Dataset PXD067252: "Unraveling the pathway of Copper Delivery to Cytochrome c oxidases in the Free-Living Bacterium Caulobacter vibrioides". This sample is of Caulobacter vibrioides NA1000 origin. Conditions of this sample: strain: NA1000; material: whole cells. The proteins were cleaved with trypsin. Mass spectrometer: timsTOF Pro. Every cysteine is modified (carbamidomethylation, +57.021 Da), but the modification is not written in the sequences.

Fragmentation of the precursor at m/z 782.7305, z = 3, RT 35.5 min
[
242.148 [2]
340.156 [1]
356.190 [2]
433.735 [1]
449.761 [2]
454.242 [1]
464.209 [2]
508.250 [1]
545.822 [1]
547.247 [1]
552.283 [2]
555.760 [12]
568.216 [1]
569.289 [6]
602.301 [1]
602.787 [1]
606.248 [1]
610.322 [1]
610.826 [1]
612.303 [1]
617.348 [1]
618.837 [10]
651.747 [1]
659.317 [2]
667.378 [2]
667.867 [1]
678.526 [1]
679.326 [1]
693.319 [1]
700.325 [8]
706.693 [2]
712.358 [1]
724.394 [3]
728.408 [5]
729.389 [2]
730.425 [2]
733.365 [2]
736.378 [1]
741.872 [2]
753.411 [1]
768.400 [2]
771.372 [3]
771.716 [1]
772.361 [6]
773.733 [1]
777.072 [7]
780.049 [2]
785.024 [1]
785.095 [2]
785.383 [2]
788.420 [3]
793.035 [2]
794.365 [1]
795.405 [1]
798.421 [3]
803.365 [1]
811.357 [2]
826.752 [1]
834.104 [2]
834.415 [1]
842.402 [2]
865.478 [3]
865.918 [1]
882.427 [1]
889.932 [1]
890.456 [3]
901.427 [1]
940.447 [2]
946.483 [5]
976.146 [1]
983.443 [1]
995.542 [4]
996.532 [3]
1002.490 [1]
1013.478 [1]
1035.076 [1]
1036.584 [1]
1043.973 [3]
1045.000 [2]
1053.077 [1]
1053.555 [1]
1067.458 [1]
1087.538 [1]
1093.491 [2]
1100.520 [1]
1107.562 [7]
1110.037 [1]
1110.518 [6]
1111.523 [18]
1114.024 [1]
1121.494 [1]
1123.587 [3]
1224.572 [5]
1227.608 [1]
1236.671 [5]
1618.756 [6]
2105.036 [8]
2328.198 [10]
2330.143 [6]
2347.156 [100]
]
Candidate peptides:
1. IQNLFIHQELPNGAASTYSSR, 0.98
Elemental formula: C103H160N30O33; Precursor mass error: -2.9 ppm; Share of listed intensity explained: 24%; Bonds covered: 10 of 20; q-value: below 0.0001; From protein: YjgP/YjgQ family membrane permease (CCNA_01762, A0A0H3C867); Neutral mass: 2345.170 Da; Residues whose order the peaks leave open: I1-Q2, L4-F5, I6-E9, S16-R21
Annotated peaks:
m/z 700.33: y6
m/z 771.37: y7
m/z 842.40: y8
m/z 1013.48: y10
m/z 1110.52: y11
m/z 555.76: y11^2
m/z 612.30: y12^2
m/z 865.92: y16^2
m/z 2105.04: y19
m/z 242.15: b2
m/z 356.19: b3
m/z 1123.59: b9
m/z 1236.67: b10
m/z 618.84: b10^2
m/z 667.38: b11^2
m/z 724.39: b12^2
m/z 788.42: b14^2
m/z 1093.49: y11-NH3
m/z 547.25: y11-NH3^2
m/z 610.32: b10-NH3^2
m/z 777.07: precursor-NH3^3
m/z 508.25: internal IHQE
m/z 610.83: b10-NH3^2 M+1